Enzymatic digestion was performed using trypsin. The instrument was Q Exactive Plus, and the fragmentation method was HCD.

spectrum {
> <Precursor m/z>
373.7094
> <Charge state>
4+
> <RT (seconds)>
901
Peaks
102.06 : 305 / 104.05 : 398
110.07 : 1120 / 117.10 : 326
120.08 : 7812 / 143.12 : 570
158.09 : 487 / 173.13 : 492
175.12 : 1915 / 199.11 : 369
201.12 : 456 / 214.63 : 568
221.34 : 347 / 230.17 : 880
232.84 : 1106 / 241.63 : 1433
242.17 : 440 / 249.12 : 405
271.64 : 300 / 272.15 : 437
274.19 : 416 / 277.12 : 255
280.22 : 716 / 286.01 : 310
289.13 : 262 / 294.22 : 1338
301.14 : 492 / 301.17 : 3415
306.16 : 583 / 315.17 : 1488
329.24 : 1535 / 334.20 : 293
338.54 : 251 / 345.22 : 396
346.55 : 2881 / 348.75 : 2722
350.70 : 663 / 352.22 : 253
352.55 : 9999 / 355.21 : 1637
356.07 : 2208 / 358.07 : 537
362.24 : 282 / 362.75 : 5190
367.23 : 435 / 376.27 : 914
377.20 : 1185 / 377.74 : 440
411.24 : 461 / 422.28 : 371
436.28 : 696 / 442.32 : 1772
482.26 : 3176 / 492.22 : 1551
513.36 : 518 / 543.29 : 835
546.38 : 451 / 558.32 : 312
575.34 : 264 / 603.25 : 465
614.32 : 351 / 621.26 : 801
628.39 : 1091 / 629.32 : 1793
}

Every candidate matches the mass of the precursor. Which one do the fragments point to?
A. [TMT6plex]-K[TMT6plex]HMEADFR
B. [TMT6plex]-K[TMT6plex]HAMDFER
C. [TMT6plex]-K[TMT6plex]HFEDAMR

[TMT6plex]-K[TMT6plex]HFEDAMR, labeled C.

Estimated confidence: 99%
Peak annotations:
120.08 imm(F)
362.75 b2^2
175.12 y1
492.22 y4
294.22 b1^2
377.20 y3
110.07 imm(H)
230.17 whole tag
621.26 y5
436.28 b3^2
306.16 y2
158.09 y1-NH3
603.25 y5-H2O
242.17 b2^3
104.05 imm(M)
558.32 b5^2
102.06 imm(E)
334.20 b4^3
289.13 y2-NH3